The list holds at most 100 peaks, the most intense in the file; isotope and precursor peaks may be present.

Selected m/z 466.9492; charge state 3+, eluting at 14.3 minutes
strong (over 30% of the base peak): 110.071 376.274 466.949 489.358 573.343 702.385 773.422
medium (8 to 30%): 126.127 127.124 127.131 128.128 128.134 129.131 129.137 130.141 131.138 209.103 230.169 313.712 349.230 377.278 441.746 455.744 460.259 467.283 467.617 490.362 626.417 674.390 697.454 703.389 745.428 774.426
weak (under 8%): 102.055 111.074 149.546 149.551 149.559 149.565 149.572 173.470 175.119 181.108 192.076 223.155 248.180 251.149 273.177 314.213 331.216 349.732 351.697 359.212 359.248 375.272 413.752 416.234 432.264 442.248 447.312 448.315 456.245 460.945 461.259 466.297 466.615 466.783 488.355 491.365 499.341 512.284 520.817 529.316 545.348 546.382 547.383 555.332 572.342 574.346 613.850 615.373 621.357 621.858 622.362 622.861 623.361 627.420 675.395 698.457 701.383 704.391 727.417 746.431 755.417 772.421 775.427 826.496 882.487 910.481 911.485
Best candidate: [TMT6plex]-ETIEAHIK[TMT6plex]
How sure: 99%
Calculated mass: 1397.8284 Da
Matched intensity: 90%
Backbone bonds with an ion: 7 of 7
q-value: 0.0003
Species: Chaetomium thermophilum
Observed mass: 1397.826 Da
Order not shown by the fragments: none
Assignments:
imm E	102.055
imm H	110.071
imm H isotope	111.074
tag reporter	126.127
tag reporter	127.124
tag reporter	127.131
tag reporter	128.128
tag reporter	128.134
tag reporter	129.131
tag reporter	129.137
tag reporter	130.141
tag reporter	131.138
int(AH-CO)	181.108
int(AH)	209.103
int(HI-CO)	223.155
whole tag	230.169
int(HI)	251.149
y3++	313.712
y3++ isotope	314.213
a1	331.216
y4++	349.230
y4++ isotope	349.732
b1	359.212
y1-NH3	359.248
y1	376.274
y1 isotope	377.278
y5++	413.752
a2	432.264
b6++	455.744
b6++ isotope	456.245
b2	460.259
precursor-H2O+++	460.945
b2 isotope	461.259
precursor+++	466.949
precursor+++ isotope	467.283
precursor+++ 2nd isotope	467.617
y2	489.358
y2 isotope	490.362
y2 2nd isotope	491.365
b7++	512.284
y7++	520.817
a3	545.348
b3-H2O	555.332
b3	573.343
b3 isotope	574.346
y3	626.417
y3 isotope	627.420
a4	674.390
a4 isotope	675.395
y4	697.454
y4 isotope	698.457
b4	702.385
b4 isotope	703.389
b4 2nd isotope	704.391
a5	745.428
a5 isotope	746.431
b5-H2O	755.417
b5	773.422
b5 isotope	774.426
b5 2nd isotope	775.427
y5	826.496
a6	882.487
b6	910.481
b6 isotope	911.485

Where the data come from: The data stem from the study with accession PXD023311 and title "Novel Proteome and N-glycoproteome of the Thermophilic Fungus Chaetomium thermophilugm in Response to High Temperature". Organism(s): Thermochaetoides thermophila. Sample details: strain: CGMCC 3.17990; material: mycelium; medium: CCM medium; time: 3 days growth; temperature: 30, 50 and 55 °C mixed in one TMT set; fraction: 12. The protein sample was treated with trypsin for digestion. MS/MS on Q Exactive Plus, fragmentation by HCD.